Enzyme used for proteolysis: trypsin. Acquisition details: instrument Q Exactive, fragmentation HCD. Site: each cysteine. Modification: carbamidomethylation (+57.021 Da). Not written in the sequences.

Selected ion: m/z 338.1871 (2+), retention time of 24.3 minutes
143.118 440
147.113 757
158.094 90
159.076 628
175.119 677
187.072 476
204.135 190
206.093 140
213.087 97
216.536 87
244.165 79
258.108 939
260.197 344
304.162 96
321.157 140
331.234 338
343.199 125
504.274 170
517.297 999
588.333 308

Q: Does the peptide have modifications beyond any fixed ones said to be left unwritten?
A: No, none.

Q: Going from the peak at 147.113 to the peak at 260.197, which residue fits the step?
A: For a gap of 113.084, the match is leucine or isoleucine (L/I), with residue mass 113.084.

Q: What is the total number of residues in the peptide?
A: 7 residues in total.

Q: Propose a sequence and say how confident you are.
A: SAGEALK [0.98]

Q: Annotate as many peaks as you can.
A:
ion	m/z
y1	147.113
b2	159.076
GE internal	187.072
AGE internal	258.108
y2	260.197
y3	331.234
y5	517.297
y6	588.333

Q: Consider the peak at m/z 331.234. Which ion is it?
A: At m/z 331.234 the ion is y3, which denotes the last 3 residues (ALK), charge 1+.